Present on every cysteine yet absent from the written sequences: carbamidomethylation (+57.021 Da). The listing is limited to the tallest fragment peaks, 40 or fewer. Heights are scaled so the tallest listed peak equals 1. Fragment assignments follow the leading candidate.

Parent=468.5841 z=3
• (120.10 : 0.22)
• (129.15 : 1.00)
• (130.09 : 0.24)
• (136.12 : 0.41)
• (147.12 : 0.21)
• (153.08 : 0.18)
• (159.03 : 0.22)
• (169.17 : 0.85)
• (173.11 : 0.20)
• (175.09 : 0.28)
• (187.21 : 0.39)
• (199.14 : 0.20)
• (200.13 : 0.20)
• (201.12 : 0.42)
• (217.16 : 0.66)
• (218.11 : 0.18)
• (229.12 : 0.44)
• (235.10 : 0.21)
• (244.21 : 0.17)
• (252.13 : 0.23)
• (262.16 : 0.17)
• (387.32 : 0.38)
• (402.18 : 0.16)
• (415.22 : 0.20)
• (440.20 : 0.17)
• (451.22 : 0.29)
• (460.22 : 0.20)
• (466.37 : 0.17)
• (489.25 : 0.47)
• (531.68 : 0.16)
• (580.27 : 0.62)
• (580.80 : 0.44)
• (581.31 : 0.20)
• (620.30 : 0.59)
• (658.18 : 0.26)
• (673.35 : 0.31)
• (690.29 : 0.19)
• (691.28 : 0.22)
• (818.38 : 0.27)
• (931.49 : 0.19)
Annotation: 175.09 is y1+ +R | 673.35 is y6+ | 451.22 is y8++ +VE | 931.49 is b8+ | 466.37 is b8++ | 580.27 is b10++ +AR | 402.18 is y3+ or b3+ | 159.03 is immonium W
Top candidate: WQSTVEISARAR (90%)
Chemical formula: C60H98N20O19; Precursor error: -0.9 ppm; Intensity explained: 18%; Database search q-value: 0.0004; Protein match: Dapper homolog 2 (DACT2, Q5SW24); Order not shown by the fragments: W1-T4, V5-E6, I7-S8, A9-R10

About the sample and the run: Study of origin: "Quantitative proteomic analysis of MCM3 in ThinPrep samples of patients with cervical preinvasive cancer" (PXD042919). The origin of the sample is Homo sapiens. The sample: material: cervical cytology cells (ThinPrep liquid-based sample); method: Orbitrap Fusion Lumos, DDA. Proteolysis was carried out with trypsin. Fragment tolerance: 0.5 m/z.